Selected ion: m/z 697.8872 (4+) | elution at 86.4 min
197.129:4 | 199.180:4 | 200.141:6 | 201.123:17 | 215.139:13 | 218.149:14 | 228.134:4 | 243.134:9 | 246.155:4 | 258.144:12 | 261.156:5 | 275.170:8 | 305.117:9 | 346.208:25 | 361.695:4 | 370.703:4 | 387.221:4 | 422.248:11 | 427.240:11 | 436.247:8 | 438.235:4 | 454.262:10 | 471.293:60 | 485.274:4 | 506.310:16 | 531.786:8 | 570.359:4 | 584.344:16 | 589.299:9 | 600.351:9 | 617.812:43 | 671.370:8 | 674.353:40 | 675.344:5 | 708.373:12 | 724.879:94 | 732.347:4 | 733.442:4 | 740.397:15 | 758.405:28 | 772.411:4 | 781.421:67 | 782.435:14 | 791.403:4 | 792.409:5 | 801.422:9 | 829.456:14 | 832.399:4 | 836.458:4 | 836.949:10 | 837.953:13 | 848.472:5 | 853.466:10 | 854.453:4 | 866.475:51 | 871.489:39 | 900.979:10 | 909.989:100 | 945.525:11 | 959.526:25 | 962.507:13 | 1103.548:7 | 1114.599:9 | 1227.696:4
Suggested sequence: AGKDLVSSLVSGLLTIGDRFGGALDGAAK, high, 99%
Calculated mass: 2787.5131 Da; Error: +2.4 ppm; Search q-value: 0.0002; Source protein: ATP-citrate synthase (PSYICH_LOCUS3022, A0A9P0CK62); Organism: Psylliodes chrysocephalus; Neutral mass: 2787.520 Da
Assignments: 197.129 = LT-H2O internal | 200.141 = y2-H2O | 201.123 = y2-NH3 | 215.139 = LT internal | 218.149 = y2 | 258.144 = SGL internal | 346.208 = y4 | 370.703 = b8-H2O^2+ | 387.221 = LVSS internal | 427.240 = b9-H2O^2+ | 436.247 = b9^2+ | 485.274 = b5 | 531.786 = y11^2+ | 584.344 = b6 | 589.299 = y12^2+ | 617.812 = y13^2+ | 671.370 = b7 | 674.353 = y14^2+ | 724.879 = y15^2+ | 740.397 = b8-H2O | 758.405 = b8 | 772.411 = y16-H2O^2+ | 781.421 = y16^2+ | 829.456 = y17-NH3^2+ | 837.953 = y17^2+ | 853.466 = b9-H2O | 854.453 = b9-NH3 | 866.475 = y18^2+ | 871.489 = b9 | 900.979 = y19-H2O^2+ | 909.989 = y19^2+ | 959.526 = y20^2+ | 1114.599 = b12 | 1227.696 = b13

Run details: The specimen is from Psylliodes chrysocephalus. Protein cleavage by trypsin. The measurements used Q Exactive as the mass spectrometer and HCD for fragmentation.